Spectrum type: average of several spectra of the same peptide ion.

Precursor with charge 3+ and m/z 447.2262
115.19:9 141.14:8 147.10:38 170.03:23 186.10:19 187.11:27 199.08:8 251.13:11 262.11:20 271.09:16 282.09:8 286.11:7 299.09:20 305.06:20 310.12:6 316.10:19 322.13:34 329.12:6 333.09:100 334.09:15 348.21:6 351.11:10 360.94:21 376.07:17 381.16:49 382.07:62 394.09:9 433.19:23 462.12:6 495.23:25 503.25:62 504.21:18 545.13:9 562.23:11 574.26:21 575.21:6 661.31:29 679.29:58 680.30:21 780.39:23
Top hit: WYETVSAAVASR, very high
PTMs: none | Calculated mass: 1338.6568 Da | Explained intensity: 51%
Peak annotations: 262.11: y(2) | 333.09: y(3) | 503.25: y(5) | 574.26: y(6) | 661.31: y(7) | 381.16: y(8)(2+) | 679.29: b(5) | 316.10: y(3)-17 | 462.12: b(3)-17 | 562.23: b(4)-18 | 495.23: b(9)-18(2+) | 322.13: a(2) | 575.21: y(6) M+1 | 680.30: b(5) M+1

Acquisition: Taxonomy: Zea mays. Which fragmentation method? HCD. MS2 resolution: low (0.5 m/z tolerance).